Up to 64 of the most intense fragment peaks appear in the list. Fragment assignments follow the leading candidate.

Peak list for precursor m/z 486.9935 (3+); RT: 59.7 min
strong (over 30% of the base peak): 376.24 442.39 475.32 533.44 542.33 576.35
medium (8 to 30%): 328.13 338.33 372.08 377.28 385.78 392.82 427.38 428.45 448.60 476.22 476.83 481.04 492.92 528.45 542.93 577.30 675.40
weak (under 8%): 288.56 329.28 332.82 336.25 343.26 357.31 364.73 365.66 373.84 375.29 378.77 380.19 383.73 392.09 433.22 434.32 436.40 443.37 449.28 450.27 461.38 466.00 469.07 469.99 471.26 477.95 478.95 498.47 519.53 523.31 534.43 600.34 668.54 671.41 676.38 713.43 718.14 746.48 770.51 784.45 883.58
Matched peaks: 376.24 = y1, 475.32 = y2, 576.35 = y3, 675.40 = y4, 338.33 = y4 2+, 746.48 = y5, 373.84 = y5 2+, 471.26 = b2, 600.34 = b3, 713.43 = b4, 784.45 = b5, 392.82 = b5 2+, 883.58 = b6, 442.39 = b6 2+, 492.92 = b7 2+, 542.33 = b8 2+, 533.44 = b8-H2O 2+, 481.04 = precursor-H2O 3+, 377.28 = y1 isotope, 476.22 = y2 isotope, 577.30 = y3 isotope, 676.38 = y4 isotope
Putative peptide: IK(tmt)EIAVTVK(tmt)
Confidence: 99%
PTMs: a TMT 6/10/11-plex tag on K2 and a TMT 6/10/11-plex tag on K9; Elemental formula: C62[13C]8H125N13[15N]2O17; Calculated mass: 1457.9587 Da; Matched intensity: 68%; Taxon: Homo sapiens; Observed mass: 1457.959 Da; Residues the ladder does not order: I1-K2

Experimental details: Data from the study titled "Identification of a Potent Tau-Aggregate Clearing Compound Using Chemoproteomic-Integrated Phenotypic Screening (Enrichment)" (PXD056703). Sample: Homo sapiens. Live SH-SY5Y cells treated with probe (5 µM) ± competitor (25 µM) 30 min; lysis, CuAAC click to biotin-azide, MeOH/CHCl3 precipitation, reduction/alkylation, streptavidin enrichment, on-bead trypsin digestion, TMT labelling, fractionation; Orbitrap Fusion Lumos. Experimental condition: strain: SH-SY5Y; material: cell lysate; extract: streptavidin enrichment of probe-labelled proteins. The peptides result from digestion with trypsin. MS2 spectra: CID, acquired on Orbitrap Fusion Lumos. Fragment masses are of low resolution, good to about 0.5 m/z.